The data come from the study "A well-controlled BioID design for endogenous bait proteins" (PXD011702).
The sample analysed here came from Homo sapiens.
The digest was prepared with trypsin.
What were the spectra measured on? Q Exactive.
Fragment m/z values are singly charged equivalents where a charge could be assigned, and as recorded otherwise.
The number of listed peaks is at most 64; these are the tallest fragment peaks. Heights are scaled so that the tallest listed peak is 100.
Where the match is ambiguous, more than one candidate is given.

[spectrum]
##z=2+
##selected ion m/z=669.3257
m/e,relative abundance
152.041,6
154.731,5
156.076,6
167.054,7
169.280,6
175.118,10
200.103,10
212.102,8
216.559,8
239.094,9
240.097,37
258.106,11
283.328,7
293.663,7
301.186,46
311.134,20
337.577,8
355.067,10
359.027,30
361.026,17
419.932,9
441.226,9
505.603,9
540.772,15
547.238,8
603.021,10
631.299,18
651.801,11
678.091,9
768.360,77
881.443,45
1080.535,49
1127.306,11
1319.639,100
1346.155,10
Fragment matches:
  200.10 internal QA
  240.10 b2-H2O
  258.11 b2
  301.19 y3
  311.13 b3-H2O
  441.23 y8^2+
  540.77 y10^2+
  631.30 y6
  768.36 y7
  881.44 y8
  1080.54 y10
Proposed peptide: EQAQIHNTDGPK
Posterior probability: 90%
Modifications: none | Chemical formula: C55H88N18O21 | Precursor error: -0.2 ppm | Explained intensity: 51% | Bonds covered: 5 of 11 | Protein: Trinucleotide repeat-containing gene 6B protein (TNRC6B, Q9UPQ9) | Observed mass: 1336.637 Da | Order taken from the database: E1-Q2, A3-Q4, N7-D9, G10-K12